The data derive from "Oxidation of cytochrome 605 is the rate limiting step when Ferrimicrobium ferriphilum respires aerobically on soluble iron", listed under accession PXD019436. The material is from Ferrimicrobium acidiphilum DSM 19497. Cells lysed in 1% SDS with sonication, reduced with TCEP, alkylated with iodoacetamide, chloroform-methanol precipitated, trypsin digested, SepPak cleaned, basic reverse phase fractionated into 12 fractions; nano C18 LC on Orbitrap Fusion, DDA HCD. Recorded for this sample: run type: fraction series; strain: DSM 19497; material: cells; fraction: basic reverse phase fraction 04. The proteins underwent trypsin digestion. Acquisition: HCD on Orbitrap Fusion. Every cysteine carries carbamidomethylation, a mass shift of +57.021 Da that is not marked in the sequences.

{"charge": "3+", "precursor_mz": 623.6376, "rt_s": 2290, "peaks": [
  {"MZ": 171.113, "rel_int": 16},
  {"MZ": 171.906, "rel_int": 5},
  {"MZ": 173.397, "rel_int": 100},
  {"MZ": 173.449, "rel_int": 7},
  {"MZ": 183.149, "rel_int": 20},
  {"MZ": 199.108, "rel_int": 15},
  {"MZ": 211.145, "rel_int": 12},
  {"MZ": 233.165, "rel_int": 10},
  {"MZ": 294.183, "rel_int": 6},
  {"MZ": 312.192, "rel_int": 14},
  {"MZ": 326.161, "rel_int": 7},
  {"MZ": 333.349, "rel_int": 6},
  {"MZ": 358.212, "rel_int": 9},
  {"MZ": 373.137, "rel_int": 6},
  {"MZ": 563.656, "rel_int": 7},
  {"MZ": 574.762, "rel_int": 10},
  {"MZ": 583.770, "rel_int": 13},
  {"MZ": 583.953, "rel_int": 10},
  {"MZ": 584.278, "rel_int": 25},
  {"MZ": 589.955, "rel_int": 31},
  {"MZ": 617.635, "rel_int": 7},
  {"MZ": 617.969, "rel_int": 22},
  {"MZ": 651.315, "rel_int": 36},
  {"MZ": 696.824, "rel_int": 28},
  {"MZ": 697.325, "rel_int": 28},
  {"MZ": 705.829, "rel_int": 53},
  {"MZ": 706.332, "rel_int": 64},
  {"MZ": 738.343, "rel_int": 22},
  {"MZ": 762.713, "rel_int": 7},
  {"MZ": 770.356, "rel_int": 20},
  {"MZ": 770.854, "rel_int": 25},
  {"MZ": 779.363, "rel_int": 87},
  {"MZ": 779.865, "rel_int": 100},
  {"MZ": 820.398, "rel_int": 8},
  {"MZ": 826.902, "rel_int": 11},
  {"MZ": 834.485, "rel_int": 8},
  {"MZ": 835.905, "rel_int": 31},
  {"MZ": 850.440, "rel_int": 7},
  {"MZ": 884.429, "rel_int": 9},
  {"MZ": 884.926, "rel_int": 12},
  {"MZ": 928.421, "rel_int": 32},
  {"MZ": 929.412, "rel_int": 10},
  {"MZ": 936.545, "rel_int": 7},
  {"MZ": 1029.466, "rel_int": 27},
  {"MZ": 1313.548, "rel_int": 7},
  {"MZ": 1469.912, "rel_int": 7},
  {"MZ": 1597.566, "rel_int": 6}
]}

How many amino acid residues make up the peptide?
15 residues.

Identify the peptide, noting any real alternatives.
TPIFPFHTW(kyn)SPDTYR 0.90

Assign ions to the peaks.
171.113: a2 | 183.149: PI-CO internal | 199.108: b2 | 211.145: PI internal | 294.183: b3-H2O | 312.192: b3 | 326.161: y5++ | 358.212: PIF internal | 574.762: y9-H2O++ | 583.770: y9++ | 589.955: y14+++ | 617.635: precursor-H2O+++ | 617.969: precursor-NH3+++ | 651.315: y5 | 696.824: y11-H2O++ | 697.325: y11-NH3++ | 705.829: y11++ | 706.332: y11++ isotope | 738.343: y6 | 770.356: y12-H2O++ | 770.854: y12-NH3++ | 779.363: y12++ | 779.865: y12++ isotope | 826.902: y13-H2O++ | 835.905: y13++ | 884.429: y14++ | 884.926: y14++ isotope | 928.421: y7 | 1029.466: y8